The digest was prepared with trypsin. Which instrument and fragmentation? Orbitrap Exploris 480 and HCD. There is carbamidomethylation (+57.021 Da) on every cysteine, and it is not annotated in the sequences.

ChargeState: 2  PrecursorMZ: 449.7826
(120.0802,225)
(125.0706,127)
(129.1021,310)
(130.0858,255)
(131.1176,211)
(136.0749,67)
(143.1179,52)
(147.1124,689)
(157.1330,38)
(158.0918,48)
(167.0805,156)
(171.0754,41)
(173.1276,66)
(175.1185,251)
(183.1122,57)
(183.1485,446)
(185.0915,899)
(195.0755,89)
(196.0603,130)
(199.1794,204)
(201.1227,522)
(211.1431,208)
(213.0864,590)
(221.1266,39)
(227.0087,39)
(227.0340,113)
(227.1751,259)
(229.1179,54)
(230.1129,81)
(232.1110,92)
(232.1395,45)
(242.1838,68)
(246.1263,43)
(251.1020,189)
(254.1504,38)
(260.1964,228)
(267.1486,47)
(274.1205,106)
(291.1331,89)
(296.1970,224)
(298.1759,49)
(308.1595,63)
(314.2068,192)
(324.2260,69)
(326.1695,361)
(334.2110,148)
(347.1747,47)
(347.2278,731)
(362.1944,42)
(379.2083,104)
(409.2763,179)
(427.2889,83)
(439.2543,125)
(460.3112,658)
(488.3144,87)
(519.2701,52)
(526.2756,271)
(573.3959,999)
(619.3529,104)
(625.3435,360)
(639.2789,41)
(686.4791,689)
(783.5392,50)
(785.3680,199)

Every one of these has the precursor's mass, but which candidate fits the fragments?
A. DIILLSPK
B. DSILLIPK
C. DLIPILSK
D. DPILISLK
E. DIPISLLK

D
Matched fragment ions of the b and y series: 3 for A, 2 for B, 6 for C, 10 for D and 8 for E.

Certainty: 99%
Interpreted peaks:
129.1021	y1-H2O
130.0858	y1-NH3
147.1124	y1
173.1276	internal IS-CO
183.1122	internal IS-H2O
183.1485	internal PI-CO
185.0915	a2
195.0755	b2-H2O
199.1794	internal IL-CO
201.1227	internal IS
211.1431	internal PI
213.0864	b2
227.1751	internal IL
242.1838	y2-H2O
260.1964	y2
296.1970	internal LIS-H2O
298.1759	a3
308.1595	b3-H2O
314.2068	internal LIS
324.2260	internal PIL
326.1695	b3
347.2278	y3
427.2889	internal ILIS
439.2543	b4
460.3112	y4
573.3959	y5
686.4791	y6
783.5392	y7